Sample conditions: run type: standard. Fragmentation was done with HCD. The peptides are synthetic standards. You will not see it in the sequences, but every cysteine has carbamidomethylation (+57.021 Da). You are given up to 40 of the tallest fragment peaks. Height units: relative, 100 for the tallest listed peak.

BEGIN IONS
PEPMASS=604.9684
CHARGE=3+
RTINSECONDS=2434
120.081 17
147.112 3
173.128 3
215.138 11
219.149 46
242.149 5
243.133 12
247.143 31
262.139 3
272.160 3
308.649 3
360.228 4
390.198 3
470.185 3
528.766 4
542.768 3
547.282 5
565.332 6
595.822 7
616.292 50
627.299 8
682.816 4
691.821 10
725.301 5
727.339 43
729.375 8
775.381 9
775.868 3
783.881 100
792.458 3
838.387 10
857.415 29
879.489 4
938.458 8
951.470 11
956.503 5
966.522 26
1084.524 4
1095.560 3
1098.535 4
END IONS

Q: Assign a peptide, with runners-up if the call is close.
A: VFLAECHNLLPEQDK
Assignment confidence: firm
Not ruled out: nothing close

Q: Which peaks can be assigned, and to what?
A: 120.081 (imm(F)), 147.112 (y1), 219.149 (a2), 247.143 (b2), 262.139 (y2), 308.649 (y5 2+), 360.228 (b3), 390.198 (y3), 470.185 (internal-PEQD), 542.768 (b9 2+), 547.282 (y9 2+), 616.292 (y5), 627.299 (y10 2+), 682.816 (y11-H2O 2+), 691.821 (y11 2+), 727.339 (y12 2+), 729.375 (y6), 783.881 (y13 2+), 857.415 (y14 2+), 956.503 (y8), 1084.524 (b9)

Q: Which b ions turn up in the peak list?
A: b2, b3 and b9.